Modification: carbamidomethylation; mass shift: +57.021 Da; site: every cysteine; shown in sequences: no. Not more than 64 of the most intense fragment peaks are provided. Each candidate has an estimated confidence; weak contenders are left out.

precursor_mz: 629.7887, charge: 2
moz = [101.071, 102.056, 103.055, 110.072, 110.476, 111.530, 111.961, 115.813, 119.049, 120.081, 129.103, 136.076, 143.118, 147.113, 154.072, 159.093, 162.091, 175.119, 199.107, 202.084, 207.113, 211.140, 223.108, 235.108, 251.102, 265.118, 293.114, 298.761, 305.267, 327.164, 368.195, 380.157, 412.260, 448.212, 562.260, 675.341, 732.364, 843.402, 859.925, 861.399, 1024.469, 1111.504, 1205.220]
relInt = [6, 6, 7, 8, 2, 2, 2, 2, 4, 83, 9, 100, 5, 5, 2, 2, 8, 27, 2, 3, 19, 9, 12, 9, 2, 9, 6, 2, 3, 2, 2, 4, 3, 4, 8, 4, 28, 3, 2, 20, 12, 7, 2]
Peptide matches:
#1 FSYEGLNSADR (firm)
Modifications: none; Elemental formula: C54H79N15O20; Error: +0.2 ppm; Intensity explained: 75%; Bonds covered: 7 of 10; From protein: NADH-quinone oxidoreductase (nuoG, Q0KCS4); Protein's organism: Cupriavidus necator; Observed mass: 1257.563 Da
Fragment assignments:
102.056: immonium E
120.081: immonium F
136.076: immonium Y
175.119: y1
202.084: int(NS)
207.113: a2
223.108: int(SY-CO)
235.108: b2
251.102: int(SY)
265.118: int(YE-CO)
293.114: int(YE)
380.157: b3-H2O
448.212: y4
562.260: y5
675.341: y6
732.364: y7
843.402: y8-H2O
1024.469: y9
1111.504: y10

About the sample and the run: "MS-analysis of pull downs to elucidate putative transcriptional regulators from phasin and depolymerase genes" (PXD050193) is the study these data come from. This one is from Cupriavidus necator H16. The sample: strain: Re2058/pCB113 (derived from H16); material: promoter pull-down eluate from crude protein extract; medium: mineral salts medium with canola oil and urea; treatment: promoter DNA pull-down. Peptides were produced with trypsin as the protease. MS used: Q Exactive HF. Charge deconvolution was applied to those fragments whose charge was readable.